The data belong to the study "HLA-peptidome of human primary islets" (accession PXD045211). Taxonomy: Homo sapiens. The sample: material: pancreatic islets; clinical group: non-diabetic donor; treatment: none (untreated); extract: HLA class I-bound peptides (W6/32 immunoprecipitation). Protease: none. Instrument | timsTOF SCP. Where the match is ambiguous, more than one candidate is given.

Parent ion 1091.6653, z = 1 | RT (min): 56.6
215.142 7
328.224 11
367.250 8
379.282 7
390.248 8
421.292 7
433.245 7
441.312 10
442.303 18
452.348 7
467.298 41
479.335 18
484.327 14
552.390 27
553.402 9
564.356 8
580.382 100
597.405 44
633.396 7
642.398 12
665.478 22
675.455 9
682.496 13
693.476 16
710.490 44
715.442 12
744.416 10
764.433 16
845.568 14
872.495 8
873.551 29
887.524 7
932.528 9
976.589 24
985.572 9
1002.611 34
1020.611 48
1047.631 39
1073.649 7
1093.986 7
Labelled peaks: {"215.142": "b2", "328.224": "b3", "467.298": "b4-NH3", "484.327": "b4", "580.382": "b5-NH3", "597.405": "b5", "682.496": "a6", "693.476": "b6-NH3", "710.490": "b6", "764.433": "y6", "845.568": "a7", "873.551": "b7", "985.572": "b8-NH3", "1002.611": "b8", "1073.649": "parent-H2O"}
Putative peptide: TLLRLLYEA
Confidence: 0.99
Modifications: none
Calculated mass: 1090.6386 Da
Precursor error: +17.8 ppm
Share of listed intensity explained: 54%
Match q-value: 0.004
Protein: Eukaryotic translation initiation factor 3 subunit M (EIF3M, Q7L2H7)
Taxon: Homo sapiens
Neutral mass: 1090.658 Da
Residues whose order the peaks leave open: T1-L2